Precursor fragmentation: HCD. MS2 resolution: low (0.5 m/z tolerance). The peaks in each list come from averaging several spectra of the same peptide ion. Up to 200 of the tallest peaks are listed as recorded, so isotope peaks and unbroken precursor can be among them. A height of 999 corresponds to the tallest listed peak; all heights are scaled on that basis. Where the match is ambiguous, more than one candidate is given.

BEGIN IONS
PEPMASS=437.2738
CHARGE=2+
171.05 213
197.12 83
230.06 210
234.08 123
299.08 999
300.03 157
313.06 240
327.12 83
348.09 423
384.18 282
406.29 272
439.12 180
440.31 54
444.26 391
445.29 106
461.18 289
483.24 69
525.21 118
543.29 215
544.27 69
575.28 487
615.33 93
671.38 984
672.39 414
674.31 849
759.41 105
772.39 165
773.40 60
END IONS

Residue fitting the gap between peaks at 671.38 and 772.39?
gap=101.01; residue=threonine (T); residue mass=101.05

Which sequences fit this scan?
TTGAVAILK (99%)

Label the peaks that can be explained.
y7+ (671.38), y7+ iso1 (672.39), y4+ (444.26), b4-H2O+ (313.06), y5+ (543.29), y8+ (772.39), y4+ iso1 (445.29), y5+ iso1 (544.27), b6-H2O+ (483.24), y8+ iso1 (773.40)

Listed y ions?
y4, y5, y7 and y8.

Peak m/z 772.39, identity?
At m/z 772.39 the ion is y8+, which denotes the last 8 residues (TGAVAILK), charge 1+.